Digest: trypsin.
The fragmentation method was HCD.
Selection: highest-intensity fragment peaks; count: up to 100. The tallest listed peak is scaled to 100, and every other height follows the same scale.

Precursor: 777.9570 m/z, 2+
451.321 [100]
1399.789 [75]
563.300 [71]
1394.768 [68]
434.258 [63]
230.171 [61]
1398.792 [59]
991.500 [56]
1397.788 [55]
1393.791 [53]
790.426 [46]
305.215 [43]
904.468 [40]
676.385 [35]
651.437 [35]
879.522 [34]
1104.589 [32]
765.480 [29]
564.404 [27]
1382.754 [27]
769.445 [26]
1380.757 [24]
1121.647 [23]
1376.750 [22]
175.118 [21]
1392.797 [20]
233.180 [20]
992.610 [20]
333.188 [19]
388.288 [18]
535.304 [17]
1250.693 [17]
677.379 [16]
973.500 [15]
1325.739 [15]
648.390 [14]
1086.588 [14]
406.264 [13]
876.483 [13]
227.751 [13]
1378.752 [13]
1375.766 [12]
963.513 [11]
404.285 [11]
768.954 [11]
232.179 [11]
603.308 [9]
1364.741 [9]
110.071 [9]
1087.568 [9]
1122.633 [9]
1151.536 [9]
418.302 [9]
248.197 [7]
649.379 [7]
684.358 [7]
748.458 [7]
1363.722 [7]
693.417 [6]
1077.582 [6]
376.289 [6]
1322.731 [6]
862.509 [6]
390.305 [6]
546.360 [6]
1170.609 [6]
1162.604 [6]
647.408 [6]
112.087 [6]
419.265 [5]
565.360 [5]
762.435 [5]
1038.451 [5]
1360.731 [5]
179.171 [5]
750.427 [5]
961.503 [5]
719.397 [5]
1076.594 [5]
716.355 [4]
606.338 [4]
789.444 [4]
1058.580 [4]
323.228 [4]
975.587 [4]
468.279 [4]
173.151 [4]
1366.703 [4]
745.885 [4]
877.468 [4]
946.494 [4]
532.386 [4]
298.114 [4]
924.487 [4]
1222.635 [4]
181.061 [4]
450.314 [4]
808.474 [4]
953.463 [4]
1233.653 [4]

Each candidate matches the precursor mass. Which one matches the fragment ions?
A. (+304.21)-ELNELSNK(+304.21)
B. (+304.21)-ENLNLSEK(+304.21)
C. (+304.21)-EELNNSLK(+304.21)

Final answer: C, (+304.21)-EELNNSLK(+304.21).

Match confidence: 0.90
Assigned peaks: [(451.321, "y1"), (563.300, "b2"), (434.258, "b1"), (991.500, "b6"), (790.426, "b4"), (305.215, "intact tag"), (904.468, "b5"), (676.385, "b3"), (651.437, "y3"), (879.522, "y5"), (1104.589, "b7"), (765.480, "y4"), (564.404, "y2"), (769.445, "prec-NH3++"), (1121.647, "y7"), (992.610, "y6"), (535.304, "a2"), (973.500, "b6-H2O"), (648.390, "a3"), (406.264, "a1"), (963.513, "a6"), (768.954, "prec-H2O++"), (1087.568, "b7-NH3"), (748.458, "y4-NH3"), (762.435, "a4"), (1076.594, "a7"), (975.587, "y6-NH3")]